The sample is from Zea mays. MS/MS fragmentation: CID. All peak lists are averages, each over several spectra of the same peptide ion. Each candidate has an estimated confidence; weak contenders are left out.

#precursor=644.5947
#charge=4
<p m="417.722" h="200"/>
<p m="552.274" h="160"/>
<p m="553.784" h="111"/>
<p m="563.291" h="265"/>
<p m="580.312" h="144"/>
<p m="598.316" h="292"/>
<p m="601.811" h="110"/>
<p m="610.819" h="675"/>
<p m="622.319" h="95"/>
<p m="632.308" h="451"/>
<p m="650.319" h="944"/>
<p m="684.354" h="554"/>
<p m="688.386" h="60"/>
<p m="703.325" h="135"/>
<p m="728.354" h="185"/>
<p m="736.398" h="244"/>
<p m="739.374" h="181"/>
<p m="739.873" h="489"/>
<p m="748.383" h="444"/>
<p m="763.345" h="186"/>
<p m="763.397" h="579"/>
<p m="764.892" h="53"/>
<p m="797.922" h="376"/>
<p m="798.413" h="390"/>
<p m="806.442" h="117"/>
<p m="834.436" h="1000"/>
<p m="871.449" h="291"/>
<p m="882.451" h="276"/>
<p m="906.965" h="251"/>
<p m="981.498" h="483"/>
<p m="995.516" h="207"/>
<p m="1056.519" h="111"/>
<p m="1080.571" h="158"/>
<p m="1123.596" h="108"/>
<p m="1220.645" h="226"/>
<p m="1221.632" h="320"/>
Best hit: RPPPDSLAFVQFPQLFHNLSHK, probability 99%
Modified residues: none
Elemental formula: C121H179N33O30
Monoisotopic mass: 2574.3496 Da
Share of listed intensity explained: 90%
Ions assigned:
b8++ 417.722
y9-NH3++ 553.784
b5 563.291
y5-H2O 580.312
y5 598.316
y10-H2O++ 601.811
y10++ 610.819
a6 622.319
b6-H2O 632.308
b6 650.319
y11++ 684.354
y12-H2O++ 739.374
y12-NH3++ 739.873
y12++ 748.383
b7 763.397
y13++ 797.922
y13++ 13C 798.413
a8 806.442
b8 834.436
y14++ 871.449
y7 882.451
y15++ 906.965
b9 981.498
y8 995.516
b10 1080.571
y9 1123.596
y10 1220.645
y10 13C 1221.632